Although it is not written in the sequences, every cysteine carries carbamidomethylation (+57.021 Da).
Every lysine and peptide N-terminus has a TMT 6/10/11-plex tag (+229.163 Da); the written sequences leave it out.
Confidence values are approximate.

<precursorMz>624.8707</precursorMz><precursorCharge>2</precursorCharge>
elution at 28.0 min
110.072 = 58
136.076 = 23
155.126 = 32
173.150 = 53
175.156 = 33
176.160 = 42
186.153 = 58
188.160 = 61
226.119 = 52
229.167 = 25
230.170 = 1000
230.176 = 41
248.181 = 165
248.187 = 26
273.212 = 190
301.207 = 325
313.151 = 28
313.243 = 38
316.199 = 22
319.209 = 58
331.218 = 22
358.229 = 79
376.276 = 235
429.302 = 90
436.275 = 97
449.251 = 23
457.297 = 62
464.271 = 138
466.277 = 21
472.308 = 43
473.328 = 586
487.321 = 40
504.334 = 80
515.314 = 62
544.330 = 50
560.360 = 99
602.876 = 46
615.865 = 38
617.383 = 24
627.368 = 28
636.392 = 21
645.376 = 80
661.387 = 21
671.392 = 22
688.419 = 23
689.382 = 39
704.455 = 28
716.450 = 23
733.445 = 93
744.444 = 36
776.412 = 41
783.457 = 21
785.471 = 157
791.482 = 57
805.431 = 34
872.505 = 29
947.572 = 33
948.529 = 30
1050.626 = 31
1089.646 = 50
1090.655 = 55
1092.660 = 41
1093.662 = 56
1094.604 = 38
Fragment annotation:
* 376.276 = y1 +K
* 473.328 = y2 +P
* 560.360 = y3 +S
* 688.419 = y4 +Q
* 785.471 = y5 +P
* 948.529 = y6 +Y
* 301.207 = b1 +A
* 464.271 = b2 +Y
* 689.382 = b4 +PQ
* 776.412 = b5 +S
* 671.392 = y4-NH3
* 273.212 = a1
* 436.275 = a2
* 661.387 = a4
* 615.865 = precursor-H2O^2
* 313.151 = internal PQS
* 136.076 = imm. Y
* 230.170 = intact tag
Assignment: AYPQSPK
Estimated probability: 0.99
Lower-ranked matches: none found
Calculated monoisotopic mass: 1247.7280 Da; Mass error: -0.9 ppm; Explained intensity: 59%; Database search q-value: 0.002; Precursor neutral mass: 1247.727 Da
Probably mixed in: AGVSTVQK, charge 2, m/z 624.39; its peaks: b2 358.229, b3 457.297, y2 504.334, b4 544.330, b5 645.376, y4 704.455, b6 744.444, y5 791.482, b7 872.505, y7 947.572

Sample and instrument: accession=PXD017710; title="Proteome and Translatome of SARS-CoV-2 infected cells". Species: Homo sapiens. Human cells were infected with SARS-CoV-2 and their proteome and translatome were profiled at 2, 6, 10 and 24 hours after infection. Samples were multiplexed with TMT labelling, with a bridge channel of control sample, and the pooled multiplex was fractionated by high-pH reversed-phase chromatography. Digestion enzyme: trypsin. How were the spectra acquired? On Q Exactive HF, using HCD.